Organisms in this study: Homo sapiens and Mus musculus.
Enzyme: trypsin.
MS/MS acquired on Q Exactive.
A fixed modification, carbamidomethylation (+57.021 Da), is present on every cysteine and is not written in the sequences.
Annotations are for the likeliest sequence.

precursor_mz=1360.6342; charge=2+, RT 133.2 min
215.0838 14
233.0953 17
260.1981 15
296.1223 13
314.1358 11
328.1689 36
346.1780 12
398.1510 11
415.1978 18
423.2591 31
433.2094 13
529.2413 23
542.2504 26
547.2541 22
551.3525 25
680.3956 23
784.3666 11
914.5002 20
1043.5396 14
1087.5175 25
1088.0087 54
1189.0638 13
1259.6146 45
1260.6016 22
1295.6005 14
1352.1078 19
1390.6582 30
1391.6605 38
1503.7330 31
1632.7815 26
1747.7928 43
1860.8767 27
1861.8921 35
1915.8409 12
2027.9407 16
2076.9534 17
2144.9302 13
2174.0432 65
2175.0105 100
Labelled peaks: 260.1981 = y2 +IK, 423.2591 = y3 +Y, 551.3525 = y4 +K, 680.3956 = y5 +E, 914.5002 = y7 +AY, 1043.5396 = y8 +E, 1259.6146 = y10 +SE, 1390.6582 = y11 +M, 1503.7330 = y12 +L, 1632.7815 = y13 +E, 1747.7928 = y14 +D, 1860.8767 = y15 +L, 2076.9534 = y17 +SE, 2174.0432 = y18 +P, 1087.5175 = y18++, 233.0953 = b2 +MT, 346.1780 = b3 +L, 433.2094 = b4 +S, 547.2541 = b5 +N, 215.0838 = b2-H2O, 328.1689 = b3-H2O, 415.1978 = b4-H2O, 529.2413 = b5-H2O, 1352.1078 = precursor-NH3++, 296.1223 = internal PSE-H2O, 314.1358 = internal PSE, 1391.6605 = y11 M+1, 1861.8921 = y15 M+1
Best match: MTLSNPSELDELMSEEAYEKYIK - 99%
Mods: none
Calculated monoisotopic mass: 2719.2609 Da
Precursor error: -2.6 ppm
Intensity explained: 71%
Backbone bonds with an ion: 17 of 22
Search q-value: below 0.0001
Source protein: Glycine cleavage system H protein, mitochondrial (GCSH, P23434)
Location: 147-169
Protein's organism: Homo sapiens
Measured neutral mass: 2719.254 Da
Order taken from the database: M1-T2, S7-E8, S14-E15, A17-Y18, I22-K23